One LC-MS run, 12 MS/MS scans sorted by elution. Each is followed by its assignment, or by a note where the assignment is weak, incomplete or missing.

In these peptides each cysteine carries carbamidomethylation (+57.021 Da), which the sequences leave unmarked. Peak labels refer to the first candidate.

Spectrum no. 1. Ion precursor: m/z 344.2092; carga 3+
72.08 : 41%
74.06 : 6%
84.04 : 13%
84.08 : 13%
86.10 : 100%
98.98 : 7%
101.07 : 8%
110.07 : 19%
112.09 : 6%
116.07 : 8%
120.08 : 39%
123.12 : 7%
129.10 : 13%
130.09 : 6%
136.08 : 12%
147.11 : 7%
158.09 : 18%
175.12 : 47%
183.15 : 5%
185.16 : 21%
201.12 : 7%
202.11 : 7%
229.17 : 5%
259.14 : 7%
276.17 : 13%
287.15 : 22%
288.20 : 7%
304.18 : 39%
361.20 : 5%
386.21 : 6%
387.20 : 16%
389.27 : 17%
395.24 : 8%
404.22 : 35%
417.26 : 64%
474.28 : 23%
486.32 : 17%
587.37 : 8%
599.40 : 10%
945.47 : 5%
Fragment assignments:
y1 175.12
y2 276.17
y3 404.22
b2 304.18
b3 417.26
y1-NH3 158.09
y2-NH3 259.14
y3-H2O 386.21
y3-NH3 387.20
b2-NH3 287.15
a3 389.27
immonium T 74.06
immonium Q-NH3 84.04
immonium L/I 86.10
immonium Q 101.07
immonium R-NH3 112.09
immonium F 120.08
Sequence: FRLPIQTR (99%)

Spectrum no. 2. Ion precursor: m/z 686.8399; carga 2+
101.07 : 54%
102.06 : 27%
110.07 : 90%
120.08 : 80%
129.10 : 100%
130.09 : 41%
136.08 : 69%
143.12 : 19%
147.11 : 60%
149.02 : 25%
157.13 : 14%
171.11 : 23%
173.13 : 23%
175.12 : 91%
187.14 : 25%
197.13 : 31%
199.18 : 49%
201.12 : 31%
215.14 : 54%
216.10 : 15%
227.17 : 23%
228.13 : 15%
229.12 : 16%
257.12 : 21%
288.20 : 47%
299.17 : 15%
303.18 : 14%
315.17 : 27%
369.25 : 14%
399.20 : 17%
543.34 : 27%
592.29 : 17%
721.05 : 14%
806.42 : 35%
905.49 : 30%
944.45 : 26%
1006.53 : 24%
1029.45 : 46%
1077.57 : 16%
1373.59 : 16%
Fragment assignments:
y1 147.11
b2 227.17
y1-H2O 129.10
y1-NH3 130.09
a2 199.18
immonium E 102.06
Sequence: LIEPPEDAVDM[Oxidation]K (55%); else YEQRKTCM[Oxidation]LK (15%); else none of these (30%)
More than one peptide fits the precursor and some of the fragments.

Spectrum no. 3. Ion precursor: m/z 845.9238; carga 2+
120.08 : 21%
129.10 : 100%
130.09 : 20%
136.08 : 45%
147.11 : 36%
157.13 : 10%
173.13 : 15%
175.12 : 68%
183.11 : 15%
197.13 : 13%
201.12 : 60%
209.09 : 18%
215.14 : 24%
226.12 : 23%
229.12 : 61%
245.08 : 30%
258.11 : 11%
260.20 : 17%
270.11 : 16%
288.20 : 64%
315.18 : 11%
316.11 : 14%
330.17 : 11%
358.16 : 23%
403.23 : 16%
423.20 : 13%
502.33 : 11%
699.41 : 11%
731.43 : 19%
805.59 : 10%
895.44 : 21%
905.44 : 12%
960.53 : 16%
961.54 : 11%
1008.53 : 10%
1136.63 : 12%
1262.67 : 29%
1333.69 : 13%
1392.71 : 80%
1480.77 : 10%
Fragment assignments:
y1 147.11
y2 260.20
y4 502.33
y6 731.43
y8 960.53
y12 1262.67
y13 1333.69
b2 229.12
b3 358.16
y1-H2O 129.10
y1-NH3 130.09
a2 201.12
a3 330.17
int(EAG) 258.11
int(DEA) 316.11
Sequence: LDEAGGSTTQTQELLK (99%)

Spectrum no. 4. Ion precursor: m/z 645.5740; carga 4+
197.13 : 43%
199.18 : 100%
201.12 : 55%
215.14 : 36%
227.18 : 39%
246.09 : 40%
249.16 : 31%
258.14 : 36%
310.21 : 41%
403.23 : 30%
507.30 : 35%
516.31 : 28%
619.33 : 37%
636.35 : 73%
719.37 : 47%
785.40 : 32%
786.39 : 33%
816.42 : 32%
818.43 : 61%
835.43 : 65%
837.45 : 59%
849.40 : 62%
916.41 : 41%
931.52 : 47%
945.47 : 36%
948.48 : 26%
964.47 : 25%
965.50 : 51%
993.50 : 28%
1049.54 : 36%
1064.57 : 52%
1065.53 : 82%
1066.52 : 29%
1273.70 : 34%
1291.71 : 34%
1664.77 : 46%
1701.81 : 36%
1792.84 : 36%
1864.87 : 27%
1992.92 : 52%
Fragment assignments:
y15 1701.81
b4 507.30
b5 636.35
b8 993.50
b14 1664.77
b15 1792.84
b17 1992.92
y2-NH3 258.14
b5-NH3 619.33
a8 965.50
Sequence: KIQHEIEDAEERADQAEQALQK (90%)

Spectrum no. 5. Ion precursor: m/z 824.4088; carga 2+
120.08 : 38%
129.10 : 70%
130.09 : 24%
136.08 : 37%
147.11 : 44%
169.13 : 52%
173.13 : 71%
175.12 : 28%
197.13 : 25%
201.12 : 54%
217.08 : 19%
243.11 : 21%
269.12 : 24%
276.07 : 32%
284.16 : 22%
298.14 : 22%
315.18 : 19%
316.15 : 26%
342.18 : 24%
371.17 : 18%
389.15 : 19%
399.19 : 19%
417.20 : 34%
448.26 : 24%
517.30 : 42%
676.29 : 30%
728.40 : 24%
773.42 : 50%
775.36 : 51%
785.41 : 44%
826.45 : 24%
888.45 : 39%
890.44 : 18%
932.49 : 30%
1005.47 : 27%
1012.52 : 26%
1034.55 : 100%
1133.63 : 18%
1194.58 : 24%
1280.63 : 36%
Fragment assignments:
y1 147.11
y5 517.30
y7 728.40
y8 785.41
y9 932.49
y12 1280.63
b3 269.12
y1-H2O 129.10
y1-NH3 130.09
int(PVS) 284.16
immonium F 120.08
Sequence: GNPVSFNFGPNPSSVK (90%)

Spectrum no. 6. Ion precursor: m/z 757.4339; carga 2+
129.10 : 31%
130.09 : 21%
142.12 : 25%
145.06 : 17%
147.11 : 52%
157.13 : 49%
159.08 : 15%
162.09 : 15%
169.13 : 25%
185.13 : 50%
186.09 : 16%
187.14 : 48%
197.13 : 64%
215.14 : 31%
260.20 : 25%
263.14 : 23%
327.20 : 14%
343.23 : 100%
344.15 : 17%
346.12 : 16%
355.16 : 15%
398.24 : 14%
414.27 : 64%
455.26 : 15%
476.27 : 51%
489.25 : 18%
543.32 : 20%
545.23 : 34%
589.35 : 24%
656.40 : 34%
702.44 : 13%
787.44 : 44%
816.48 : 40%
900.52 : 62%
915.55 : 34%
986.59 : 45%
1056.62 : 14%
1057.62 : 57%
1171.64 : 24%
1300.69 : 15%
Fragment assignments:
y1 147.11
y2 260.20
y4 476.27
y5 589.35
y6 702.44
y7 816.48
y8 915.55
y9 986.59
y10 1057.62
b2 185.13
y1-H2O 129.10
y1-NH3 130.09
a2 157.13
int(VNL) 327.20
int(ASGQ) 344.15
int(AVNL) 398.24
Sequence: LASGQAAVNLISEIK (99%)
Likely interfering peptide: LTEDGVLMLEAPVK/2 at m/z 757.91, with b2 215.14, y3 343.23, y4 414.27, y5 543.32, y6 656.40, y7 787.44, y8 900.52, y10 1056.62, y11 1171.64

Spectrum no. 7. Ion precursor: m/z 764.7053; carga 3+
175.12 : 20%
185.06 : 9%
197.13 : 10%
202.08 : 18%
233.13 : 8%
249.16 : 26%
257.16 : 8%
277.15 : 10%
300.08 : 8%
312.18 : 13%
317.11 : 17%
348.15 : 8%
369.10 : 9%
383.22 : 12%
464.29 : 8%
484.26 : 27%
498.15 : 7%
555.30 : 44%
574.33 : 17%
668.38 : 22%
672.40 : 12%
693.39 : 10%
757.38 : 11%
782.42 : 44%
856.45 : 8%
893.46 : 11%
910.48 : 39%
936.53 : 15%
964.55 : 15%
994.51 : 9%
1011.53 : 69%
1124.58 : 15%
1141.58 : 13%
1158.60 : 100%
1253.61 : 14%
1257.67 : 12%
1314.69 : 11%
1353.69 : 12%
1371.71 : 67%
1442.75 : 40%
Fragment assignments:
y1 175.12
y2 312.18
y3 383.22
y4 484.26
y5 555.30
y6 668.38
y7 782.42
y8 910.48
y9 1011.53
y10 1158.60
y11 1257.67
y12 1314.69
y13 1371.71
y14 1442.75
b2 202.08
b3 317.11
y8-NH3 893.46
y9-NH3 994.51
y10-NH3 1141.58
b2-NH3 185.06
b3-NH3 300.08
Sequence: SNDSEFGLAGGVFTQNLATAHR (99%)
Likely interfering peptide: YLECSALTQFGLK/2 at m/z 765.39, with b2 277.15, y4 464.29, y6 693.39, y9 964.55, y10 1124.58, y11 1253.61

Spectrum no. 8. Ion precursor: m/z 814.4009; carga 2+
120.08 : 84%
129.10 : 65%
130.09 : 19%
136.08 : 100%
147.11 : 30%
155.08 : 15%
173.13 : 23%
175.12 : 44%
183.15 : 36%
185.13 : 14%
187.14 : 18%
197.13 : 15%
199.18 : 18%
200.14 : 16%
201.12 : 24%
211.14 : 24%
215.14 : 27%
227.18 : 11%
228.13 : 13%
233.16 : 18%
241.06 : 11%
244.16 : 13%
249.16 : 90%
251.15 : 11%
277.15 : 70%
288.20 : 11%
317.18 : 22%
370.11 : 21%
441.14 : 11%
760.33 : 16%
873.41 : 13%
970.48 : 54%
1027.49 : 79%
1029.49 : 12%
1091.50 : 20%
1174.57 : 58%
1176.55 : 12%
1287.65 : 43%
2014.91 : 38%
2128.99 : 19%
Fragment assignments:
y1 175.12
y9 1091.50
b2 277.15
y8-CH4SO 970.48
y9-CH4SO 1027.49
y10-CH4SO 1174.57
y11-CH4SO 1287.65
a2 249.16
immonium F 120.08
immonium Y 136.08
Sequence: YILFGPLNEVCM[Oxidation]R (90%)

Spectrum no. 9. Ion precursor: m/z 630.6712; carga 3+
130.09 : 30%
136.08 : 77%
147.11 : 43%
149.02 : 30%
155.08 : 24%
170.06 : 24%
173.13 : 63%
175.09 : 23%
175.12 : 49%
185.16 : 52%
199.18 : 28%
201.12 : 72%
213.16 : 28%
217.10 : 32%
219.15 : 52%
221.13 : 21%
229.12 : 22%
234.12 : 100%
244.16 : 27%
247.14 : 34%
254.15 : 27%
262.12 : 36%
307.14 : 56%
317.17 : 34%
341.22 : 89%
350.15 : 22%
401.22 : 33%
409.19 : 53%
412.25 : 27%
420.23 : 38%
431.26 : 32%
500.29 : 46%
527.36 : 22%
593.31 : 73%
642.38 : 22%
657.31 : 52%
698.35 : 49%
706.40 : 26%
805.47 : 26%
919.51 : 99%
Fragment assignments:
y1 147.11
y2 307.14
y3 420.23
y8 919.51
b2 262.12
b3 409.19
y1-NH3 130.09
a2 234.12
int(PGV) 254.15
int(PGVF) 401.22
int(PGVFV) 500.29
Sequence: NFFVFTSKPGVFVICK (90%)

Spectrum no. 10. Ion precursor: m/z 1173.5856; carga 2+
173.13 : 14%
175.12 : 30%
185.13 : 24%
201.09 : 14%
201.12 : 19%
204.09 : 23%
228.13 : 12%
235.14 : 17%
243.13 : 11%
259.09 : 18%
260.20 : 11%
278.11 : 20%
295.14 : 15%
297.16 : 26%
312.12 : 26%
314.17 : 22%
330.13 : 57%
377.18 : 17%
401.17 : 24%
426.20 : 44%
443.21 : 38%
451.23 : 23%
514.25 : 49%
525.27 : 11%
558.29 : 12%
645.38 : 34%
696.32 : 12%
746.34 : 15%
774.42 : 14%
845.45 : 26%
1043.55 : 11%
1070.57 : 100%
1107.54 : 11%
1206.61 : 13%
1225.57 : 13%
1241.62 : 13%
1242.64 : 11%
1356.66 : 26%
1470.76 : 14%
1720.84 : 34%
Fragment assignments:
y9 1107.54
y10 1206.61
b3 377.18
a2 235.14
Sequence: VYNLGTGQGYSVLQM[Oxidation]IQAMEK (35%); else VYNLGTGQGYSVLQMIQAM[Oxidation]EK (20%); else ALTEENAVTQLYREMGARHR via the M+1 peak (10%); else none of these (35%)

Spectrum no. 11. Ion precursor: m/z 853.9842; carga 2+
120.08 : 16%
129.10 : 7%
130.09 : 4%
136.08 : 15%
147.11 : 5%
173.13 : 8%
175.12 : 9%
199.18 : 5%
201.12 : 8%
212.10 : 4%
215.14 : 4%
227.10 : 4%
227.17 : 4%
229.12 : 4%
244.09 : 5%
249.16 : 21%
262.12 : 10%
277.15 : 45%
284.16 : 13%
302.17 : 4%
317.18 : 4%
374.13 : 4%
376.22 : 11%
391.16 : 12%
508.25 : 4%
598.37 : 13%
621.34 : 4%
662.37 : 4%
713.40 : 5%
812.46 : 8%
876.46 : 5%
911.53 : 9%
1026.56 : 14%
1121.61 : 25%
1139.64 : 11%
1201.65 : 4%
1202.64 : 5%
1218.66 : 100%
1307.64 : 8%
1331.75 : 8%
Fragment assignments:
y1 175.12
y9 1121.61
y10 1218.66
y11 1331.75
b2 277.15
b3 376.22
y10-NH3 1201.65
a2 249.16
int(IL-CO) 199.18
int(PN) 212.10
int(IL) 227.17
int(PPNAQ) 508.25
int(PPNAQI) 621.34
immonium F 120.08
immonium Y 136.08
Sequence: IYVLPPNAQILFYR (90%)

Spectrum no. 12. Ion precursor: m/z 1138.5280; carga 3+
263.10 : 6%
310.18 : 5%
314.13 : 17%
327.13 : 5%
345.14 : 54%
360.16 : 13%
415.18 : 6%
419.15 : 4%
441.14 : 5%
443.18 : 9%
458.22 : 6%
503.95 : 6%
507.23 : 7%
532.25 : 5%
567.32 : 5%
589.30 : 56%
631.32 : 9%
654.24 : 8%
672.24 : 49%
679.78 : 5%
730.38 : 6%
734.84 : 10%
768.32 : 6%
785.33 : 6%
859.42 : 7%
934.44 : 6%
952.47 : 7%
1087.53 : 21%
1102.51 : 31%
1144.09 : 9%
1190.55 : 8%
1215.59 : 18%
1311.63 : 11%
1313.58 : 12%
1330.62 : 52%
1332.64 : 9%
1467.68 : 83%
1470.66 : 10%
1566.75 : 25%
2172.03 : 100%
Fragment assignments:
y6 631.32
y7 730.38
y8 859.42
y10 1102.51
y11 1215.59
y12 1330.62
y13 1467.68
y14 1566.75
y19 2172.03
b3 345.14
b4 458.22
y12-NH3 1313.58
b3-H2O 327.13
int(FD) 263.10
int(PTD) 314.13
int(PFD) 360.16
int(EEVG) 415.18
int(PTDEND) 672.24
Sequence: SEQLPTDENDIPFDFVVHDINEEVGGNLDR (90%)

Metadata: Sample origin: Schistosoma mansoni. Experimental condition: material: male head; time: adult, 45 days after mouse infection; sex: male. Digestion was done with trypsin.